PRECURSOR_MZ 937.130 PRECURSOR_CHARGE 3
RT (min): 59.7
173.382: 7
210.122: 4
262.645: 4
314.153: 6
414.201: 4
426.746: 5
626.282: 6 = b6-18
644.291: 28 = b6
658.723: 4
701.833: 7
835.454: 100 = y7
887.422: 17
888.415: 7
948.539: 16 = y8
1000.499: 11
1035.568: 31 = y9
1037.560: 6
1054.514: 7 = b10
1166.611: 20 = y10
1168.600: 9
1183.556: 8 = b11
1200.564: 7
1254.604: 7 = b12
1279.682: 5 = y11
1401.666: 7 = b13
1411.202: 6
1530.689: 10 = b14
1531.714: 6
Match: VDTEAQPELAQ[+0.9840]AFQ[+0.9840]IMSIPTLMAFR
Certainty: 80%
Lower-ranked matches: VDTEAQPELAQ[+0.9840]AFQIMSIPTLMAFR picked at isotope +1 (5%)
Either deamidation, or the instrument picked a heavier isotope.
Source protein: Thioredoxin (trxC, A0A0D8FYM1)
Protein's organism: Ferrimicrobium acidiphilum
Measured neutral mass: 2808.368 Da

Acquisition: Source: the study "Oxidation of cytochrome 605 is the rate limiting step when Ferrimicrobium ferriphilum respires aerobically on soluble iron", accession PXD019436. The biological material was derived from Ferrimicrobium acidiphilum DSM 19497. Proteins were proteolysed with trypsin. Setup: Orbitrap Fusion, HCD.